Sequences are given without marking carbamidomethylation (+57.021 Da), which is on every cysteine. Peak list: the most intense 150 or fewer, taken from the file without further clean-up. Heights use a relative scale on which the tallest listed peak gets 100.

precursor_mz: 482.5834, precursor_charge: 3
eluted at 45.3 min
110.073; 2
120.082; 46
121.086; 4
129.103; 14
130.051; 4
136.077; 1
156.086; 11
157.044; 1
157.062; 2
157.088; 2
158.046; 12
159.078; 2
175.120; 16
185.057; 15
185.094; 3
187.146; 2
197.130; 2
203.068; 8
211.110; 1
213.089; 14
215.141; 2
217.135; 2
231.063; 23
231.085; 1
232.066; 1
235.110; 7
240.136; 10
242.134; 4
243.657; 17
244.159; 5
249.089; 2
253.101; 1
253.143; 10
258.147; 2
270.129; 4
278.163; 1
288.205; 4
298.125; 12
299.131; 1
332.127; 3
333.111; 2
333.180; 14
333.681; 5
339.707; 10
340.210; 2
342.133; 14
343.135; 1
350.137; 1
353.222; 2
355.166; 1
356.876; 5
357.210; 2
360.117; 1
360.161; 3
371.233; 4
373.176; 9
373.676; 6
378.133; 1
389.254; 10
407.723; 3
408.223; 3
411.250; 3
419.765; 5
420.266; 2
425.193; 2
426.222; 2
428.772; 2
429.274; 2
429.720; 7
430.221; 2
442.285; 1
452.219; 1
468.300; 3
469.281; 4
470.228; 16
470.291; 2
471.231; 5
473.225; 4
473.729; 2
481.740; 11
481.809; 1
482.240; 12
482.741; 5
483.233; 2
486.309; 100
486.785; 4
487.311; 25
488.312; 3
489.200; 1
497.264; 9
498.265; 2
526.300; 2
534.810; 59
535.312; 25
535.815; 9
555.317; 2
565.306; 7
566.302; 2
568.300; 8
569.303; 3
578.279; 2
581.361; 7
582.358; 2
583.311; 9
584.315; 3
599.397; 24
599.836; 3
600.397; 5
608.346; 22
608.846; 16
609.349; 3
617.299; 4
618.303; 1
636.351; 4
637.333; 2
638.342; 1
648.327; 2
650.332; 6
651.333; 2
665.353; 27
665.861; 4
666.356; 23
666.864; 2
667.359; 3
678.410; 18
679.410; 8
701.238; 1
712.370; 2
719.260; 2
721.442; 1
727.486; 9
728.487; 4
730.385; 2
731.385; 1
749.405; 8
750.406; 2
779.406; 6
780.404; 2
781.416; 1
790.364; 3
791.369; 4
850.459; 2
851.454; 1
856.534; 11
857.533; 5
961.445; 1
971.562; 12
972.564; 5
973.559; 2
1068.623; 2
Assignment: N[Deamidated]DFPDEKIPTLR
Confidence: 99%
PTMs: deamidation on N1 | Mass error: +5.9 ppm | Intensity explained: 60% | Species: Homo sapiens | Precursor neutral mass: 1444.728 Da | Residues the ladder does not order: N1-D2
Labelled peaks:
120.082: Imm-F
121.086: Imm-F+i
175.120: y1
185.094: internal PD-CO
187.146: internal TL-CO
197.130: internal TL-H2O
203.068: a2
213.089: internal PD
215.141: internal TL
231.063: b2
232.066: b2+i
240.136: internal EK-H2O
243.657: y4(2+)
244.159: y4(2+)+i
258.147: internal EK
288.205: y2
342.133: internal PDE
343.135: internal PDE+i
350.137: a3
353.222: internal EKI-H2O
355.166: internal DEK-H2O
356.876: y9(3+)
357.210: y9(3+)+i
360.161: internal DFP
371.233: internal EKI
373.176: internal DEK
378.133: b3
389.254: y3
419.765: y7-H2O(2+)
420.266: y7-H2O(2+)+i
428.772: y7(2+)
429.274: y7(2+)+i
468.300: y4-H2O
469.281: y4-NH3
470.228: internal PDEK
471.231: internal PDEK+i
486.309: y4
487.311: y4+i
488.312: y4+2i
489.200: internal FPDE
526.300: y9-NH3(2+)
534.810: y9(2+)
535.312: y9(2+)+i
535.815: y9(2+)+2i
583.311: internal PDEKI
584.315: internal PDEKI+i
599.397: y5
599.836: y10-NH3(2+)
600.397: y5+i
608.346: y10(2+)
608.846: y10(2+)+i
609.349: y10(2+)+2i
719.260: b6
727.486: y6
728.487: y6+i
856.534: y7
857.533: y7+i
971.562: y8
972.564: y8+i
973.559: y8+2i
1068.623: y9

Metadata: Source species: Homo sapiens. The digest was prepared with trypsin. The experiment used HCD for fragmentation.